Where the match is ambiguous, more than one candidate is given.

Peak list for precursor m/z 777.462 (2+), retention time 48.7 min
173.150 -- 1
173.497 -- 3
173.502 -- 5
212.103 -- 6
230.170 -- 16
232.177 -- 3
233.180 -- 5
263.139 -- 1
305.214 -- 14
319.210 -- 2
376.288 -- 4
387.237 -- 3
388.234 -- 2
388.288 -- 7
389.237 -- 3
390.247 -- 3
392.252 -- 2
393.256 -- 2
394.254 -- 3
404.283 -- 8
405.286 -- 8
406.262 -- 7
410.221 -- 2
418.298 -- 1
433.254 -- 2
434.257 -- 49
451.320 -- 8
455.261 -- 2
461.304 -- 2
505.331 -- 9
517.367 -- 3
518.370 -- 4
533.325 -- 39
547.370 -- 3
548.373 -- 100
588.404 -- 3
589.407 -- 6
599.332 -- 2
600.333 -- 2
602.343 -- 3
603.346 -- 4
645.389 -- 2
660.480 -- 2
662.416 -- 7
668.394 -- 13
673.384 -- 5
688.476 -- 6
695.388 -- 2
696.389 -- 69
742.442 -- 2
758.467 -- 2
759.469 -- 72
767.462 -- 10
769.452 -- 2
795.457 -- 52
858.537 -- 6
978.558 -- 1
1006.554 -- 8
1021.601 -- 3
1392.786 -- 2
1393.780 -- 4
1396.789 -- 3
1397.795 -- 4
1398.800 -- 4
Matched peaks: y1 +K(+304.21) 451.320, y2 +P 548.373, y3 +N 662.416, y4 +P 759.469, y5 +V 858.537, y6 +Y 1021.601, b1 +(+304.21)-E 434.257, b2 +V 533.325, b3 +Y 696.389, b4 +V 795.457, b6 +PN 1006.554, y3-NH3 645.389, y4-NH3 742.442, a1 406.262, a2 505.331, a3 668.394, a4 767.462, a6 978.558, internal PN 212.103, internal VY 263.139, tag ion 305.214
Peptide call: (+304.21)-EVYVPNPK(+304.21) (confidence 99%)
Calculated mass: 1552.9110 Da; Explained intensity: 76%; Backbone bonds with an ion: 7 of 7; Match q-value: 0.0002; Organism: Rattus norvegicus; Observed mass: 1552.909 Da

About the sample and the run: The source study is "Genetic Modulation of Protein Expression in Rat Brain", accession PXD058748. The sample was prepared from Rattus norvegicus. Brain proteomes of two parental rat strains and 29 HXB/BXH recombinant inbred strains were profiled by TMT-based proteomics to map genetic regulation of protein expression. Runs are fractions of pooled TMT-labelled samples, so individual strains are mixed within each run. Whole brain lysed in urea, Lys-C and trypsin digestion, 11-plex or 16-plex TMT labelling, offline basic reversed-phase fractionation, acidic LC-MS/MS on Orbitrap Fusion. The proteins underwent trypsin digestion. Acquired on Orbitrap Fusion with HCD.